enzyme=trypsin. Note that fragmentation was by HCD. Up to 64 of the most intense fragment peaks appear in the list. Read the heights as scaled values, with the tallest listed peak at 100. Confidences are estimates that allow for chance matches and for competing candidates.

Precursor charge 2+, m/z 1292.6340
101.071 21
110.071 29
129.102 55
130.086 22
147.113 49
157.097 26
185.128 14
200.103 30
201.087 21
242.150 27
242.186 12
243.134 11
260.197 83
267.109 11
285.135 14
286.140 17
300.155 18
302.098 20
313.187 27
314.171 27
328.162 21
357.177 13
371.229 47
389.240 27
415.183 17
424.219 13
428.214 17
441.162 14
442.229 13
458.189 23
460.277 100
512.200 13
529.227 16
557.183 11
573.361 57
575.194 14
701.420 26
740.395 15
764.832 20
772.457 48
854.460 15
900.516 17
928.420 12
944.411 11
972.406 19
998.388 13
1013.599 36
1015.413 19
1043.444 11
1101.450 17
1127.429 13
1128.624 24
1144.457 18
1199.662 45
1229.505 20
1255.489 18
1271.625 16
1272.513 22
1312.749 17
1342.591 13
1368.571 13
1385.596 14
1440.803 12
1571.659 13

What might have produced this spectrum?
(carb)-LEGDASDFHEQIADLQAQIAELK (99%)

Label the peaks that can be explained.
immonium Q = 101.071; immonium H = 110.071; a_1 = 129.102; y_1-17 = 130.086; y_1 = 147.113; b_1 = 157.097; IA internal = 185.128; QA internal = 200.103; AE internal = 201.087; QI internal = 242.150; y_2-18 = 242.186; EL internal = 243.134; y_2 = 260.197; HE internal = 267.109; FH internal = 285.135; b_2 = 286.140; IAD internal = 300.155; EGD internal = 302.098; QIA internal = 313.187; IAE internal = 314.171; QAQ internal = 328.162; DLQ internal = 357.177; y_3-18 = 371.229; y_3 = 389.240; QIAD internal = 428.214; EQIA internal = 442.229; b_4 = 458.189; y_4 = 460.277; b_5 = 529.227; y_5 = 573.361; y_6 = 701.420; y_7 = 772.457; y_8 = 900.516; y_9 = 1013.599; b_9 = 1015.413; y_10 = 1128.624; b_10 = 1144.457; y_11 = 1199.662; b_11-17 = 1255.489; b_11 = 1272.513; y_12 = 1312.749; b_12-17 = 1368.571; b_12 = 1385.596; y_13 = 1440.803; b_14 = 1571.659

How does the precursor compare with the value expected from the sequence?
Calculated m/z 1292.6299 implies an error of +3.2 ppm.

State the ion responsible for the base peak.
m/z 460.277 is due to y_4, that is, the last 4 residues (AELK), charge 1+.